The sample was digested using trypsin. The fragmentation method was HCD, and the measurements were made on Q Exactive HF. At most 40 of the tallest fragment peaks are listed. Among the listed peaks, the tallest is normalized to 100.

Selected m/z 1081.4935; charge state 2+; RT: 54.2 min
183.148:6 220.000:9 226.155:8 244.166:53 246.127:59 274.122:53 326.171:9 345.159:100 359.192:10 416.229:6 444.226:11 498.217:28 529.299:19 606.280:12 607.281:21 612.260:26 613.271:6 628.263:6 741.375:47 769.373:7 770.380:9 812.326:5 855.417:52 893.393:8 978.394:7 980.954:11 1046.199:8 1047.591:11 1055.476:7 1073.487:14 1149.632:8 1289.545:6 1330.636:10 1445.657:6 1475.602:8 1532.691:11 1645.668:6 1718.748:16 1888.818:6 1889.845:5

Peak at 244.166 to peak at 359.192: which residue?
Here the gap is 115.026, a match for aspartate (D) with its residue mass of 115.027.

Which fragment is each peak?
244.166 [y2] | 359.192 [y3] | 529.299 [y5] | 741.375 [y7] | 855.417 [y8] | 1073.487 [y9] | 1330.636 [y12] | 1445.657 [y13] | 1532.691 [y14] | 1718.748 [y16] | 274.122 [b2] | 345.159 [b3] | 444.226 [b4] | 226.155 [y2-H2O] | 1055.476 [y9-H2O] | 1289.545 [b12-H2O] | 246.127 [a2] | 416.229 [a4] | 326.171 [internal IDP] | 498.217 [internal PDGID]

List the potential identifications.
C[Carbamidomethyl]IAVGESDGSIW[Dioxidation]NPDGIDPK
Probability correct: 90%

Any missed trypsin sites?
No, none.